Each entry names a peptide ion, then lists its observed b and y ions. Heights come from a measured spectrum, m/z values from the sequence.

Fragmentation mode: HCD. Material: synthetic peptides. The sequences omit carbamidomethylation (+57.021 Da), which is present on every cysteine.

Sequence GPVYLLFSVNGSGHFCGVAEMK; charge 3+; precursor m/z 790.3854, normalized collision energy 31
147.113  0.222 y1
155.081  0.707 b2
254.150  0.436 b3
278.153  0.390 y2
417.213  0.196 b4
478.233  0.181 y4
530.297  0.117 b5
577.301  0.179 y5
640.282  0.133 y12²⁺
697.303  0.334 y13²⁺
790.353  1.000 y15²⁺
794.354  0.124 y7
863.887  0.433 y16²⁺
920.429  0.271 y17²⁺
941.422  0.154 y8
1135.502  0.158 y10
1279.556  0.294 y12
1393.599  0.216 y13

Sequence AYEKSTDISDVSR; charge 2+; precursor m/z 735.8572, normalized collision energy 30
235.108  0.265 b2
361.219  0.210 y3
554.286  0.285 y10²⁺
563.278  0.156 y5
618.807  0.260 y11²⁺
676.362  0.178 y6
791.389  0.195 y7
892.437  0.363 y8
908.436  0.101 b8
979.469  1.000 y9
1107.564  0.231 y10

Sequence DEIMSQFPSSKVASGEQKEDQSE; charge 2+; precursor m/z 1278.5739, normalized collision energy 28
245.077  0.263 b2
358.161  0.735 b3
363.151  0.106 y3
489.201  0.377 b4
576.233  0.214 b5
607.221  0.062 y5
704.292  0.341 b6
735.316  0.303 y6
851.360  0.697 b7
853.397  0.263 y16²⁺
863.374  0.273 y7
911.420  0.048 b17²⁺
926.932  0.242 y17²⁺
975.467  0.062 b18²⁺
990.961  0.145 y18²⁺
1034.477  0.593 y19²⁺
1039.989  0.486 b19²⁺
1049.438  0.243 y9
1097.502  1.000 b20²⁺
1099.997  0.492 y20²⁺
1122.477  0.048 b10
1136.470  0.297 y10
1156.539  0.347 y21²⁺
1161.531  0.441 b21²⁺
1205.047  0.236 b22²⁺
1207.507  0.317 y11
1221.060  0.409 y22²⁺
1306.576  0.094 y12
1349.641  0.182 b12
1420.678  0.110 b13
1434.671  0.070 y13

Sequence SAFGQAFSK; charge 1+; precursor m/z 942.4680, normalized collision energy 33
147.113  0.245 y1
234.145  0.726 y2
306.145  0.503 b3
363.166  0.182 b4
381.213  0.883 y3
452.250  1.000 y4
491.225  0.296 b5
562.262  0.421 b6
580.309  0.169 y5
637.330  0.382 y6
784.399  0.382 y7

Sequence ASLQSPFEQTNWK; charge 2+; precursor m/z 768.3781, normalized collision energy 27
147.113  0.054 y1
159.076  0.042 b2
272.160  0.077 b3
333.192  0.074 y2
400.219  0.130 b4
403.196  0.004 y6²⁺
447.235  0.067 y3
476.730  0.004 y7²⁺
487.251  0.163 b5
525.256  0.138 y8²⁺
548.283  0.118 y4
568.772  0.083 y9²⁺
584.304  0.004 b6
632.801  0.057 y10²⁺
676.341  0.090 y5
689.344  0.049 y11²⁺
731.372  0.006 b7
732.859  0.014 y12²⁺
805.384  0.091 y6
860.415  0.010 b8
952.452  0.076 y7
988.473  0.011 b9
1049.505  1.000 y8
1089.521  0.007 b10
1136.537  0.744 y9
1203.564  0.007 b11
1264.596  0.107 y10
1377.680  0.014 y11
1389.643  0.008 b12

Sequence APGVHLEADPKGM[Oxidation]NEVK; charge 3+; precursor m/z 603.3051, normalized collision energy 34
147.113  0.220 y1
169.097  0.046 b2
226.119  0.133 b3
246.181  0.174 y2
325.187  0.025 b4
411.213  0.121 y7²⁺
445.722  0.022 b9²⁺
459.739  1.000 y8²⁺
462.246  0.120 b5
489.267  0.019 y4
552.771  0.021 y10²⁺
558.296  0.022 b11²⁺
575.330  0.101 b6
617.293  0.016 y11²⁺
673.835  0.047 y12²⁺
693.324  0.314 y6
704.373  0.089 b7
717.346  0.029 b14²⁺
742.364  0.074 y13²⁺
775.410  0.057 b8
781.867  0.030 b15²⁺
820.409  0.102 y15²⁺
821.419  0.122 y7
831.401  0.019 b16²⁺
890.437  0.609 b9
918.471  0.092 y8
1033.498  0.016 y9
1104.535  0.016 y10
1233.578  0.017 y11

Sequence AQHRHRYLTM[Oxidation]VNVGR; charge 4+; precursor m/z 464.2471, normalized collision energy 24
166.108  0.017 y3²⁺
175.119  0.043 y1
200.103  0.014 b2
223.130  0.047 y4²⁺
232.140  0.301 y2
272.664  0.034 y5²⁺
331.209  0.453 y3
346.181  0.017 y6²⁺
354.862  0.016 b8³⁺
388.544  0.159 b9³⁺
393.715  0.010 b6²⁺
437.556  1.000 b10³⁺
445.252  0.805 y4
453.247  0.023 y8²⁺
454.575  0.008 y11³⁺
470.579  0.101 b11³⁺
508.593  0.282 b12³⁺
531.789  0.028 b8²⁺
541.616  0.040 b13³⁺
544.320  0.222 y5
552.295  0.076 y13³⁺
582.313  0.288 b9²⁺
594.981  0.008 y14³⁺
655.830  0.731 b10²⁺
691.356  0.056 y6
705.365  0.178 b11²⁺
762.386  0.102 b12²⁺

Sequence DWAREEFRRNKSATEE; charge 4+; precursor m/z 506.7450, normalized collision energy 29
148.060  0.282 y1
302.114  0.013 b2
413.214  0.011 y10³⁺
454.222  0.016 b10³⁺
525.931  0.019 b12³⁺
529.252  0.007 b4
549.610  0.030 b13³⁺
551.276  0.006 y13³⁺
574.955  0.012 y14³⁺
583.292  0.199 b14³⁺
626.306  1.000 b15³⁺
658.294  0.014 b5
787.337  0.035 b6